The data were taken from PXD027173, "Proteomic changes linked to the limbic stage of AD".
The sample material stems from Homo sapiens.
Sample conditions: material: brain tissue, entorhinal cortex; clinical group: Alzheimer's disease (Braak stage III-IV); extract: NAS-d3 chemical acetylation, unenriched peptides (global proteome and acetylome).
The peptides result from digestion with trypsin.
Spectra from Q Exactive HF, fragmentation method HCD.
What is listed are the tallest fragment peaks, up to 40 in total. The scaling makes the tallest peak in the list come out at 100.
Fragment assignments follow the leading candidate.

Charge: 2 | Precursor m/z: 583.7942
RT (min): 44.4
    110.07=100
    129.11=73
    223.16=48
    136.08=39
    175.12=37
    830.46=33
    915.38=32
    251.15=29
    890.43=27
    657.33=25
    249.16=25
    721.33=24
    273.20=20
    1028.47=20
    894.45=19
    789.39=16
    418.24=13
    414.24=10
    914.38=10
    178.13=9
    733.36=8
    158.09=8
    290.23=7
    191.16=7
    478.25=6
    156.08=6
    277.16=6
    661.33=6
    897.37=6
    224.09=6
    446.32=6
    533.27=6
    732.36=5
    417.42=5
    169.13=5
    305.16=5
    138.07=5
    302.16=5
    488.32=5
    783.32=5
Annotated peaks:
136.08,immonium Y
175.12,y1
890.43,y9
249.16,a2
789.39,y8
418.24,y4
158.09,y1-NH3
277.16,b2
661.33,y6
533.27,y5
732.36,y7
Candidate sequences:
- YLTGAQDGSVR, probability 99%
Modified residues: none; Chemical formula: C49H79N15O18; Calculated monoisotopic mass: 1165.5728 Da; Mass error: +0.9 ppm; Share of listed intensity explained: 26%; Bond coverage: 7 of 10; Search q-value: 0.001; Peptide ends: one end was not made by the enzyme; Order taken from the database: Y1-L2, G8-V10